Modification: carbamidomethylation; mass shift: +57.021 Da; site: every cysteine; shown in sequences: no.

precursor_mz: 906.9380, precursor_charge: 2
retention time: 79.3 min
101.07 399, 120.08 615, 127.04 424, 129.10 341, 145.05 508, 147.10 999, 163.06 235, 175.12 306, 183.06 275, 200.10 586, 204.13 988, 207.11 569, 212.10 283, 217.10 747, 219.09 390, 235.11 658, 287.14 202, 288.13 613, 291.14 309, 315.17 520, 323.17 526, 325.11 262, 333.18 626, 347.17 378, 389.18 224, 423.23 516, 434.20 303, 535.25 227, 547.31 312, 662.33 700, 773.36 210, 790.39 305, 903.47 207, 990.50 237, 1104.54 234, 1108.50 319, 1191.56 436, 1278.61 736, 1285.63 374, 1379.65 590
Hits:
- FSAQTSSNSLQDTIEGK: 99%
Modified residues: none
Share of listed intensity explained: 64%
Cleavages seen: 12 of 16
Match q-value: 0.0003
Taxon: Chlamydomonas reinhardtii
Observed mass: 1811.861 Da
Cleavage: one end was not made by the enzyme
Residues the ladder does not order: F1-S2, A3-Q4, T13-I14, G16-K17
Fragment annotation: 204.13 = y2 | 217.10 = b2-H2O | 1278.61 = y12 | 662.33 = y6 | 235.11 = b2 | 333.18 = y3 | 120.08 = F immonium | 288.13 = b3-H2O | 1379.65 = y13 | 200.10 = internal-AQ | 207.11 = a2 | 315.17 = y3-H2O | 1191.56 = y11 | 101.07 = Q immonium | 129.10 = y1-H2O | 547.31 = y5 | 790.39 = y7 | 434.20 = b4 | 990.50 = y9 | 1104.54 = y10 | 535.25 = b5 | 773.36 = y7-NH3 | 903.47 = y8 | 287.14 = internal-SAQ

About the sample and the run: Source species: Chlamydomonas reinhardtii. The sample: strain: 21gr (CC-1690, mt+); genotype: wild type; material: cilia. Digest: trypsin. MS/MS on Q Exactive HF, fragmentation by HCD.